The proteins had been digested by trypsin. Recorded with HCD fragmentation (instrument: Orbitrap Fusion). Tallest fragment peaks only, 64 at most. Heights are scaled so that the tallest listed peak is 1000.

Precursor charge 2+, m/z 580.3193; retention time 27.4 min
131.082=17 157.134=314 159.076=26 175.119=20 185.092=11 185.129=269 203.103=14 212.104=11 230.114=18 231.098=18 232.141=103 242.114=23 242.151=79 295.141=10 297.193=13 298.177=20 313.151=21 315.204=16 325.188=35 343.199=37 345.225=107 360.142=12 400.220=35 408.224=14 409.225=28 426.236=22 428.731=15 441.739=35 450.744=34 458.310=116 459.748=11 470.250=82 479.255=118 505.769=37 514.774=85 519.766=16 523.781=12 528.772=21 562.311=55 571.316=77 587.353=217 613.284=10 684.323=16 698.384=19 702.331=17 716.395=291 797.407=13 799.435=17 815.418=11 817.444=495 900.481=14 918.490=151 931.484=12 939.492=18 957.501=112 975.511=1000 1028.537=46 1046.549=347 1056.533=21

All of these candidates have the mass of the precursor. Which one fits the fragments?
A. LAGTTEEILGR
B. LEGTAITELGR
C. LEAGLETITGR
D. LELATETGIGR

It is A, LAGTTEEILGR. The b and y ion matches total 18 for A, 6 for B, 4 for C and 6 for D.

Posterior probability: 0.99
Peak identities: 131.08: internal GT-CO, 157.13: a2+, 159.08: internal GT, 175.12: y1+, 185.09: internal TT-H2O, 185.13: b2+, 203.10: internal TT, 212.10: internal AGT-H2O, 230.11: internal AGT, 231.10: internal TE, 232.14: y2+, 242.15: b3+, 315.20: a4+, 325.19: b4-H2O+, 343.20: b4+, 345.23: y3+, 360.14: internal TEE, 400.22: y7-H2O++, 409.23: y7++, 426.24: b5-H2O+, 450.74: y8-H2O++, 458.31: y4+, 459.75: y8++, 479.26: y9-H2O++, 514.77: y10-H2O++, 523.78: y10++, 571.32: p-H2O++, 587.35: y5+, 684.32: b7-H2O+, 698.38: y6-H2O+, 702.33: b7+, 716.40: y6+, 797.41: b8-H2O+, 799.44: y7-H2O+, 815.42: b8+, 817.44: y7+, 900.48: y8-H2O+, 918.49: y8+, 957.50: y9-H2O+, 975.51: y9+, 1028.54: y10-H2O+, 1046.55: y10+